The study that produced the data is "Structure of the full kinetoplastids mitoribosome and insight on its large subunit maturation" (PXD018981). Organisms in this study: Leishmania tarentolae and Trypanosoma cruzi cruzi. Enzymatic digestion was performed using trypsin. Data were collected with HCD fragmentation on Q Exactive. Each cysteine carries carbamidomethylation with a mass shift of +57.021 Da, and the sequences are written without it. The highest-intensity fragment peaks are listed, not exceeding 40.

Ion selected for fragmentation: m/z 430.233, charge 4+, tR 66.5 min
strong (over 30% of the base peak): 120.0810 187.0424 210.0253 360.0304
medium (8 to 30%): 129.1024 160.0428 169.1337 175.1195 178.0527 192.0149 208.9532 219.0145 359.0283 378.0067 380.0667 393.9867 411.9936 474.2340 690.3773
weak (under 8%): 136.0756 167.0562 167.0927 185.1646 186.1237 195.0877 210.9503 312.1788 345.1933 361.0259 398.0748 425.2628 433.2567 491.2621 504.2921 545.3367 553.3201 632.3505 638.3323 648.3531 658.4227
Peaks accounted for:
120.0810: immonium F
175.1195: y1
474.2340: b4-NH3
690.3773: y5
553.3201: y4
491.2621: b4
638.3323: b5
425.2628: y3
312.1788: y2
ID: KTFNFPVGHHQLHR, 99%
PTMs: none
Calculated mass: 1716.8961 Da
Explained intensity: 30%
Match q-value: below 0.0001
Source protein: LIM zinc-binding domain-containing protein (LtaPh_1911800, A0A640KE94)
Position in protein: 35-48
Taxon: Leishmania tarentolae
Observed mass: 1716.903 Da